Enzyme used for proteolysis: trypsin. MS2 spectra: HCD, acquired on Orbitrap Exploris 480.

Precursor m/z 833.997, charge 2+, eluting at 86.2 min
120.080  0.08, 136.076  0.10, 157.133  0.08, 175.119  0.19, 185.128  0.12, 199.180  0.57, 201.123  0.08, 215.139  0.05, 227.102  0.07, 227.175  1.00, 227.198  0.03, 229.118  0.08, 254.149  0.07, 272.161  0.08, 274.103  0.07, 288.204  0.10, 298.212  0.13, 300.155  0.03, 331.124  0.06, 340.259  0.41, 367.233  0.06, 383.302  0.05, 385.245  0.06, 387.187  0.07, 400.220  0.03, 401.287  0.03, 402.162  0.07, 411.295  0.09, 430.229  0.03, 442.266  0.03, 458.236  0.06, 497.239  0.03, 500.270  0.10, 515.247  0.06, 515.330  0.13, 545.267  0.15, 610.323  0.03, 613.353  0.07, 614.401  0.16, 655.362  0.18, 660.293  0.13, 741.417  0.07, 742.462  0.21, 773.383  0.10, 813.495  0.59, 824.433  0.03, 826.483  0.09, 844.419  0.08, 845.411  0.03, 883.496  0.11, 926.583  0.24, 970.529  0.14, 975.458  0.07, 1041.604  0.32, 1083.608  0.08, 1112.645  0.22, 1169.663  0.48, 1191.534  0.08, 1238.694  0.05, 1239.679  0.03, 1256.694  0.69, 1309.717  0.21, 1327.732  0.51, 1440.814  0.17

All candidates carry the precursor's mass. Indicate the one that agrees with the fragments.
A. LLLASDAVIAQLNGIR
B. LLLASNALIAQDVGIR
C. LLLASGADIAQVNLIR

Option C, LLLASGADIAQVNLIR. Compare the matched b and y ions: 10 for A, 9 for B and 18 for C.

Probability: 99%
Marked peaks: 175.12 y1; 288.20 y2; 401.29 y3; 515.33 y4; 614.40 y5; 742.46 y6; 813.50 y7; 926.58 y8; 1041.60 y9; 1112.65 y10; 1169.66 y11; 1256.69 y12; 1327.73 y13; 1440.81 y14; 227.18 b2; 340.26 b3; 411.30 b4; 741.42 b8; 1238.69 y12-H2O; 1239.68 y12-NH3; 1309.72 y13-H2O; 655.36 y13-H2O++; 199.18 a2; 383.30 a4; 157.13 int. LA-CO; 185.13 int. LA; 201.12 int. DI-CO; 229.12 int. DI; 254.15 int. LAS-H2O; 272.16 int. LAS; 298.21 int. LLA; 300.16 int. ADI; 331.12 int. SGAD; 385.25 int. LLAS